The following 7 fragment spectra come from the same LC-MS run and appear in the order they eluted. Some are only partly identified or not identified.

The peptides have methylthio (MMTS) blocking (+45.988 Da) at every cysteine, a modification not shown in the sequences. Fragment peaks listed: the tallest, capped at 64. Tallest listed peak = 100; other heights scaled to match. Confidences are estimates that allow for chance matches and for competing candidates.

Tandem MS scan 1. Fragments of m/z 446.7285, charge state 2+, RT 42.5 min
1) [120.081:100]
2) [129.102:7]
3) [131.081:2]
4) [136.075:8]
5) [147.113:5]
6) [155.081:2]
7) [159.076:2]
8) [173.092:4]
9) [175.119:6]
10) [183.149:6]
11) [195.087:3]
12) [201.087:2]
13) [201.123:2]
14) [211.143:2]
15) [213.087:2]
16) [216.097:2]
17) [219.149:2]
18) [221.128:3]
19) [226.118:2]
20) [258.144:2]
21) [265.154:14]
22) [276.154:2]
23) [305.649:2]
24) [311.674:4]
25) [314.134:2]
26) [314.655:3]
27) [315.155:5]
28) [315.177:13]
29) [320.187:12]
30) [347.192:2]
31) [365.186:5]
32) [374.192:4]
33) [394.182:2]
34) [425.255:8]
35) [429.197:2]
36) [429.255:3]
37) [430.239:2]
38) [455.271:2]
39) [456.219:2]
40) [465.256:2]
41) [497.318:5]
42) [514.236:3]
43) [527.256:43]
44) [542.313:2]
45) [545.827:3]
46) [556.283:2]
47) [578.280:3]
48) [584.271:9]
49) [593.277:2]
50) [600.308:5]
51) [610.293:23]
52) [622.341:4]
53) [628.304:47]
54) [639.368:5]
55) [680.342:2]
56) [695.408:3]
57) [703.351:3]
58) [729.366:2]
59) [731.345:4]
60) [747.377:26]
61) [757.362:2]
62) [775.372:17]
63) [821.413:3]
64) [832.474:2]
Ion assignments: y2 265.154, y5 578.280, y7 821.413, b2 159.076, b3 315.177, b5 527.256, b6 628.304, b6++ 314.655, b7 775.372, b6-H2O 610.293, b6-H2O++ 305.649, b7-H2O 757.362, a2 131.081, a6 600.308, a7 747.377, int. PN[+0.9840] 213.087, int. PN[+0.9840]T 314.134, int. SRPN[+0.9840] 456.219, F immonium 120.081
Likeliest peptide: ASRPN[+0.9840]TFV, 98%
Matched intensity: 65%

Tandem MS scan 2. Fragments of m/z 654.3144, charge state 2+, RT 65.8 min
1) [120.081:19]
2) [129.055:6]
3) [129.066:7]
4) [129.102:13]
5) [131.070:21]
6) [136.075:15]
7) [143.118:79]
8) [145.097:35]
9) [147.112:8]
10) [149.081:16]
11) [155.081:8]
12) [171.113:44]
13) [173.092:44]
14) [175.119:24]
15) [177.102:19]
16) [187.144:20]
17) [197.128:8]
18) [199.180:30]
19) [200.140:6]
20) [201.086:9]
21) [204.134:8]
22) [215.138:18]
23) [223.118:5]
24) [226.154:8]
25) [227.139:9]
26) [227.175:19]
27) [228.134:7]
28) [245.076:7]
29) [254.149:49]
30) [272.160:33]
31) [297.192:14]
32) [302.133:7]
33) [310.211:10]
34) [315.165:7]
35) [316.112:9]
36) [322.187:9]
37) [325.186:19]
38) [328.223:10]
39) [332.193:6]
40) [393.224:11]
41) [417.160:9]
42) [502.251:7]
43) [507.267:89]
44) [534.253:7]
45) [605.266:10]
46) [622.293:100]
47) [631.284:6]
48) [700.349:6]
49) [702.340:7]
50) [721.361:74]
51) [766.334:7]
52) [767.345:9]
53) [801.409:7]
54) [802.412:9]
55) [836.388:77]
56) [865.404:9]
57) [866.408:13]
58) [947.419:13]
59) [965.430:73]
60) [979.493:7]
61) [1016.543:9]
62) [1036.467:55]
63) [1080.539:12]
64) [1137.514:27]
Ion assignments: y1 175.119, y2 322.187, y3 393.224, y4 507.267, y5 622.293, y6 721.361, y7 836.388, y8 965.430, y9 1036.467, y10 1137.514, b2 171.113, b3 272.160, y5-NH3 605.266, y8-H2O 947.419, b3-H2O 254.149, b4-H2O 325.186, a2 143.118, int. TA-CO 145.097, int. TA-H2O 155.081, int. TA 173.092, int. LT-CO 187.144, int. LT-H2O 197.128, int. AE 201.086, int. LT 215.138, int. ED 245.076, int. TAE 302.133, int. AED 316.112, int. TAED 417.160, F immonium 120.081
Likeliest peptide: GLTAEDVN[+0.9840]NAFR, 95%
Matched intensity: 73%; Protein match: Glyceraldehyde-3-phosphate dehydrogenase (AXG93_812s1060, A0A176VZ06); Organism: Marchantia polymorpha

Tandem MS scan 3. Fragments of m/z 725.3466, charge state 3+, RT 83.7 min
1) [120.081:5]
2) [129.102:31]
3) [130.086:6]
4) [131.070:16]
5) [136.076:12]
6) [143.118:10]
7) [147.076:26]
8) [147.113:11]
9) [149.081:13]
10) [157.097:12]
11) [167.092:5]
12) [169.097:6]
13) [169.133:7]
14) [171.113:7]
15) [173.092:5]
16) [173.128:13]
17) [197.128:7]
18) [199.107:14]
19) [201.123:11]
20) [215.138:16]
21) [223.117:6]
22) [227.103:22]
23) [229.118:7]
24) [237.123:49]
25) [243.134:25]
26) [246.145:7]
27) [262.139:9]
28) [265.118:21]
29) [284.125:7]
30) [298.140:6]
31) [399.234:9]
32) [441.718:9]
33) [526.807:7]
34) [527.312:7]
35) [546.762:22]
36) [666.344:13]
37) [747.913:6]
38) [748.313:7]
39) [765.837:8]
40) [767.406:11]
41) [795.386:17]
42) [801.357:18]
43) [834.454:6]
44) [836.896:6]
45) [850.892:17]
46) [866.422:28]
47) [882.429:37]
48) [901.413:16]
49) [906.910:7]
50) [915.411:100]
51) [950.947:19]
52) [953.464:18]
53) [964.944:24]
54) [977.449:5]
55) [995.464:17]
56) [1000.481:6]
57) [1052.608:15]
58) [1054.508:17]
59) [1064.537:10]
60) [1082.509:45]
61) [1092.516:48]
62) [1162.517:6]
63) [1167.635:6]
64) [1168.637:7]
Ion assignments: y2 147.076, y3 246.145, y8 795.386, y9 866.422, y10 995.464, y11 1092.516, b2 243.134, b3 399.234, b7 767.406, b8 882.429, b8++ 441.718, b9 953.464, b10 1082.509, b14++ 765.837, b15++ 801.357, b16++ 850.892, b17++ 915.411, b18++ 964.944, y10-H2O 977.449, a2 215.138, a10 1054.508, int. VG-CO 129.102, int. AV-CO 143.118, int. VG 157.097, int. PV-CO 169.133, int. AV 171.113, int. PV 197.128, int. EP-CO 199.107, int. VE-CO 201.123, int. EP 227.103, int. VE 229.118, int. AEP 298.140
Likeliest peptide: IERPVGDDAEPEAEAVEVVGA, carrying a sodium ion in place of a proton (+21.982 Da) at an undetermined site, 90%
Protein match: Small ribosomal subunit protein eS1 (Mp_6g02810, A0AAF6BMW7); Organism: Marchantia polymorpha

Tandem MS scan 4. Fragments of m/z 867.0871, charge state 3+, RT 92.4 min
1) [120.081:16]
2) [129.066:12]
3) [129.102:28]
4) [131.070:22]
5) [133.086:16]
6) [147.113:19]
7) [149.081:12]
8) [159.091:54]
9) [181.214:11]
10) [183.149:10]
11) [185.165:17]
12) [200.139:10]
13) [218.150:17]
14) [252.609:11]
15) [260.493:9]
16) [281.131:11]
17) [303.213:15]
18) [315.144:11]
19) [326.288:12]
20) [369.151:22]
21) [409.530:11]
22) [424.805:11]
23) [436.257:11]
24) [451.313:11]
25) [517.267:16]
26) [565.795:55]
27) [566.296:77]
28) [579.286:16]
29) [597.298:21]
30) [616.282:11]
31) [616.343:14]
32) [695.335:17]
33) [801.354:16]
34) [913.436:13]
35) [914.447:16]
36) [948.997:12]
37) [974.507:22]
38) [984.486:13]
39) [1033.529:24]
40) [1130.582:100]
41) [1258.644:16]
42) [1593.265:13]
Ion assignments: y1 147.113, y2 218.150, y6 695.335, y9 1033.529, y9++ 517.267, y10 1130.582, y10++ 565.795, y12 1258.644, b2 129.066, b8 597.298, y1-H2O 129.102, y2-H2O 200.139, b6-H2O 369.151, b8-H2O 579.286, int. WQ 315.144, int. PPIQ 436.257, F immonium 120.081, W immonium 159.091, y10++ M+1 566.296
Likeliest peptide: AGGGGSPLPSASSWQGAPPIQSFNEAK as its M+1 isotope, 80% or AGGGGSPLPSASSWQ[+0.9840]GAPPIQSFNEAK, 10%

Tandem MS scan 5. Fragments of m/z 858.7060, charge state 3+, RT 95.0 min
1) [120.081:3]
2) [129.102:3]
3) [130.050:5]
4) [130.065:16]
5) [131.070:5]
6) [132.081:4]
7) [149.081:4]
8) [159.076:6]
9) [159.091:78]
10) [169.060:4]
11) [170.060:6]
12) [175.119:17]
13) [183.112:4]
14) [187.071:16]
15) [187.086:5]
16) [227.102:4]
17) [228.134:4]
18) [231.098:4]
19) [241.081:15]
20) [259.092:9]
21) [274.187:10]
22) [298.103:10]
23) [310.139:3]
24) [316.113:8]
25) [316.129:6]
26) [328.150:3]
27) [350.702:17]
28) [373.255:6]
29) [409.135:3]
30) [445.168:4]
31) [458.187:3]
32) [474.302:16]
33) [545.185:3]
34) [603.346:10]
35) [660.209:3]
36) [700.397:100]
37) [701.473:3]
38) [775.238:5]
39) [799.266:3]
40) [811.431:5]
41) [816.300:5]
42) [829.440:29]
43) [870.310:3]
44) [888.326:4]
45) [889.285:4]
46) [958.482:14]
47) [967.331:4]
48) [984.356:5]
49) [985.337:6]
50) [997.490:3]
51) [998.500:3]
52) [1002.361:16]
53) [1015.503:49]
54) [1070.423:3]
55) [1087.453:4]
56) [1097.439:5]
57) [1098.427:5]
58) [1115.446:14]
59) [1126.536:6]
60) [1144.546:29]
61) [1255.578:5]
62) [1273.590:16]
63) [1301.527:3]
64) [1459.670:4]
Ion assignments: y1 175.119, y2 274.187, y3 373.255, y4 474.302, y5 603.346, y6 700.397, y6++ 350.702, y7 829.440, y8 958.482, y9 1015.503, y10 1144.546, y11 1273.590, y12 1459.670, b2 228.134, b4 458.187, b7 816.300, b9 1002.361, b10 1115.446, b11 1301.527, y7-H2O 811.431, y9-H2O 997.490, y10-H2O 1126.536, y11-H2O 1255.578, b7-NH3 799.266, b8-NH3 870.310, b9-H2O 984.356, b9-NH3 985.337, b10-H2O 1097.439, b10-NH3 1098.427, a10 1087.453, int. DA-CO 159.076, int. DA 187.071, int. EP 227.102, int. ET 231.098, int. EE-H2O 241.081, int. EE 259.092, int. EEG-H2O 298.103, int. PET-H2O 310.139, int. EEG 316.113, int. WE 316.129, int. PET 328.150, int. WEE 445.168, W immonium 159.091, y9-H2O M+1 998.500
Likeliest peptide: LNN[+0.9840]DDQDADLWEEGEEPETVVR, 90% or LN[+0.9840]NDDQDADLWEEGEEPETVVR, 5%
Matched intensity: 87%; Protein match: Putative rRNA methyltransferase (AXG93_1774s1070, A0A176W1Q6); Organism: Marchantia polymorpha

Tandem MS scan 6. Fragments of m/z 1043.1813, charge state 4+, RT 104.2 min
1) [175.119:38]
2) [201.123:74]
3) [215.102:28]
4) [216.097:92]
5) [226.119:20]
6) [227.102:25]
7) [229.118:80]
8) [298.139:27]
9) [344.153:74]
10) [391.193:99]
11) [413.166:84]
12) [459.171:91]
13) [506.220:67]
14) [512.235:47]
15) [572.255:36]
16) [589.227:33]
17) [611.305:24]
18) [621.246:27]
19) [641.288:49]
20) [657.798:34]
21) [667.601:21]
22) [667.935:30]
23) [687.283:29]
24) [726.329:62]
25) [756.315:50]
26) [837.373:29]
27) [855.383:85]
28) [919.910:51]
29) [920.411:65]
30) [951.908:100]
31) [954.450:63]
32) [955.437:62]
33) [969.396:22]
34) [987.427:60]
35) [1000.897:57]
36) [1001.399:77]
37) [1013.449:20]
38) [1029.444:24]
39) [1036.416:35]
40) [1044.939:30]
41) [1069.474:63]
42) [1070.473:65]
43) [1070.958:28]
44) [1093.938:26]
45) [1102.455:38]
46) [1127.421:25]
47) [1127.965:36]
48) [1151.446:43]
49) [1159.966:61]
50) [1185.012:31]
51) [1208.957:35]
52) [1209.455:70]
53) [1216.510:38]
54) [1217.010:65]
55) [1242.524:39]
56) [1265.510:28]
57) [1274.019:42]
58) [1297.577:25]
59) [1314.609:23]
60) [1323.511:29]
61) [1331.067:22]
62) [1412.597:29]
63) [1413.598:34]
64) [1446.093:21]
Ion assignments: y1 175.119, y3 391.193, y4 506.220, y5 621.246, y9 1127.421, y16++ 1000.897, y16+++ 667.601, y17++ 1036.416, y18++ 1093.938, y19++ 1151.446, y20++ 1208.957, b2 216.097, b3 344.153, b6 641.288, b7 756.315, b8 855.383, b9 954.450, b10 1069.474, b12 1297.577, y9-H3PO4 1029.444, y11-H3PO4++ 657.798, y16-H3PO4++ 951.908, y17-H3PO4++ 987.427, y18-H3PO4++ 1044.939, y19-H3PO4++ 1102.455, y20-H3PO4++ 1159.966, y21-H3PO4++ 1216.510, y22-H3PO4++ 1274.019, b8-H2O 837.373, int. DI-CO 201.123, int. DV 215.102, int. QP 226.119, int. PE 227.102, int. DI 229.118, int. PEA 298.139, int. PEAD 413.166, int. DIDD 459.171, int. PEADV 512.235, int. PQTM[+15.9949]D 589.227, int. PEADVV 611.305, y16+++ M+1 667.935, y16++ M+1 1001.399, b10 M+1 1070.473, y20++ M+1 1209.455, y21-H3PO4++ M+1 1217.010
Likeliest peptide: SQQPEADVVDIDDLDLDDDAPQTM[+15.9949]DERPES[+79.9663]IDDSER, 95%
Matched intensity: 77%; Protein match: non-specific serine/threonine protein kinase (AXG93_2587s1380, A0A176WSA1); Organism: Marchantia polymorpha

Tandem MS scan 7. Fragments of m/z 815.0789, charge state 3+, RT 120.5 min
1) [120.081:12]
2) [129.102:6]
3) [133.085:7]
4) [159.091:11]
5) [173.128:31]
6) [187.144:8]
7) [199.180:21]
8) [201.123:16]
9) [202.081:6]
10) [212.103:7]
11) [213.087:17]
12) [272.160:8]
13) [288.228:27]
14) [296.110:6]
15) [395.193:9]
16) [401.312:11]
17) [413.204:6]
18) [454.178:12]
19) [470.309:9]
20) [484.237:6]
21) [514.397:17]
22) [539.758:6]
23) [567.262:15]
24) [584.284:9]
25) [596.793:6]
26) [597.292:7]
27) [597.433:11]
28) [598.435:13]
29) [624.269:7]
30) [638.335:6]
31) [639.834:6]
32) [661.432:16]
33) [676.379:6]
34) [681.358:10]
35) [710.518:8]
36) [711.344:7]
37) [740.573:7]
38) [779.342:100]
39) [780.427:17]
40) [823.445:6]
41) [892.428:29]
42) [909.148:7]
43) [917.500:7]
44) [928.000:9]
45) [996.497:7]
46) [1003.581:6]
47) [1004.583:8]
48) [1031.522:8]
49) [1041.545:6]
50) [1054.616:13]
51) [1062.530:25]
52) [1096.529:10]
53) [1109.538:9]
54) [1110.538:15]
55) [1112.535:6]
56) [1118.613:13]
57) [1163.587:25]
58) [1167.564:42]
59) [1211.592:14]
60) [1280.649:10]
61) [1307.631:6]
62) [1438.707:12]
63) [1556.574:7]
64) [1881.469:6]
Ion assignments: y2 296.110, y4 454.178, y5 567.262, y7 779.342, y8 892.428, y10 1062.530, y11 1163.587, b2 201.123, b6 681.358, b7 780.427, b10 1096.529, b11 1167.564, b11++ 584.284, b12 1280.649, b14 1438.707, y1-H2O 129.102, b4-H2O 413.204, b10-H2O++ 539.758, b14-NH3++ 711.344, a2 173.128, int. SN 202.081, int. PD 213.087, int. LTG 272.160, int. PDLSA 484.237
Likeliest peptide: SLTEIHVSNN[+0.9840]ALTGIIPDLSACK, 50% or SLTEIHVSN[+0.9840]NALTGIIPDLSACK, 45%
Protein match: non-specific serine/threonine protein kinase (AXG93_1626s1030, A0A176WAC8); Organism: Marchantia polymorpha

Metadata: The biological source of the sample is Marchantia polymorpha. The enzyme used for digestion was trypsin. Recorded with HCD fragmentation (instrument: Orbitrap Exploris 480).